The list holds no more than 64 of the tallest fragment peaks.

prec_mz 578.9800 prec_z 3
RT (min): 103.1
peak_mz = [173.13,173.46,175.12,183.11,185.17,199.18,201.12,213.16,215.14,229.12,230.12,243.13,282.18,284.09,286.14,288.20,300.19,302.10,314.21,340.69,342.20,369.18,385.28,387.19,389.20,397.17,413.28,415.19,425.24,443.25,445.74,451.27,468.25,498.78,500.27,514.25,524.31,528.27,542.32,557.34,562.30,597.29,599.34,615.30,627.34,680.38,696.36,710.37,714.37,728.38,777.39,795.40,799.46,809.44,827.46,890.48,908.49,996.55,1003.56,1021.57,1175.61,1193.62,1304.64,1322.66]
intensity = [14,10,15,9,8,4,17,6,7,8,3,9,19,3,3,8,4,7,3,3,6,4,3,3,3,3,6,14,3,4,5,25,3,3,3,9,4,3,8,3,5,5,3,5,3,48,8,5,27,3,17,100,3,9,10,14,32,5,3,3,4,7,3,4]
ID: VTVLEGDILDTQYLR - 99%
Formula: C77H127N19O26; Calculated monoisotopic mass: 1733.9200 Da; Precursor mass error: -1.0 ppm; Backbone bonds with an ion: 12 of 14; Measured neutral mass: 1733.918 Da; Stretches of unproven order: V1-T2, T11-Q12
Peaks accounted for: 173.13 (a2) | 175.12 (y1) | 183.11 (b2-H2O) | 185.17 (internal VL-CO) | 201.12 (b2) | 213.16 (internal VL) | 215.14 (internal LE-CO) | 229.12 (internal DI) | 230.12 (internal TQ) | 243.13 (internal LE) | 282.18 (b3-H2O) | 284.09 (internal EGD-H2O) | 286.14 (internal GDI) | 288.20 (y2) | 300.19 (b3) | 302.10 (internal EGD) | 314.21 (internal TVL) | 340.69 (y5^2) | 342.20 (internal VLE) | 385.28 (a4) | 389.20 (y6-H2O^2) | 413.28 (b4) | 415.19 (internal LEGD) | 443.25 (internal TVLE) | 445.74 (y7-H2O^2) | 451.27 (y3) | 524.31 (b5-H2O) | 542.32 (b5) | 562.30 (y4-NH3) | 599.34 (b6) | 680.38 (y5) | 696.36 (b7-H2O) | 714.37 (b7) | 777.39 (y6-H2O) | 795.40 (y6) | 799.46 (a8) | 809.44 (b8-H2O) | 827.46 (b8) | 890.48 (y7-H2O) | 908.49 (y7) | 1003.56 (y8-H2O) | 1021.57 (y8) | 1175.61 (y10-H2O) | 1193.62 (y10) | 1304.64 (y11-H2O) | 1322.66 (y11)

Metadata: Species: Mus musculus. Experimental condition: material: placental extracellular vesicles; time: embryonic day 10.5; extract: size exclusion chromatography EVs, gel band. For digestion, trypsin was used. Run on Orbitrap Fusion.